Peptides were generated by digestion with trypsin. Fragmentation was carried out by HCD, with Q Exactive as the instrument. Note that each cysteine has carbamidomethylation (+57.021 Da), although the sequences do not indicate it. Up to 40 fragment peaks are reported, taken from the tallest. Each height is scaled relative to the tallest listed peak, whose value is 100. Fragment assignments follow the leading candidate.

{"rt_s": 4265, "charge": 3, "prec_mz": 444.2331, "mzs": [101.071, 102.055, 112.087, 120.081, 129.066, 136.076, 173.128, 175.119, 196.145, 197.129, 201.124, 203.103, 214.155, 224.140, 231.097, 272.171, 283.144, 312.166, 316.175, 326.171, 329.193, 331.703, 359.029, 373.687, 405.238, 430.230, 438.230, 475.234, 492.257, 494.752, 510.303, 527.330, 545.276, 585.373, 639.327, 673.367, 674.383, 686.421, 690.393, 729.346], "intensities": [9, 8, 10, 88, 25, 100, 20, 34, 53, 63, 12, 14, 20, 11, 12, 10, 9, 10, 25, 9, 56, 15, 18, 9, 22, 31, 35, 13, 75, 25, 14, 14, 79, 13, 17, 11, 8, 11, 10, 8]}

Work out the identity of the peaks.
y1 +R at 175.12; y4++ +RWN at 316.18; y5++ +D at 373.69; y6++ +I at 430.23; y7++ +E at 494.75; y8++ +T at 545.28; y5-NH3 at 729.35; b2-H2O at 224.14; b3-NH3 at 326.17; a1 at 101.07; a2 at 214.16; parent-H2O+++ at 438.23; immonium E at 102.06; immonium R-NH3 at 112.09

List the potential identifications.
1. QITEIDRWNR (confidence 99%)
Apparently also in the isolation window: KRLEYFYGPR [z=3] - y2 at 272.17; y3 at 329.19; y4 at 492.26; b4 at 527.33; y5 at 639.33; b5 at 690.39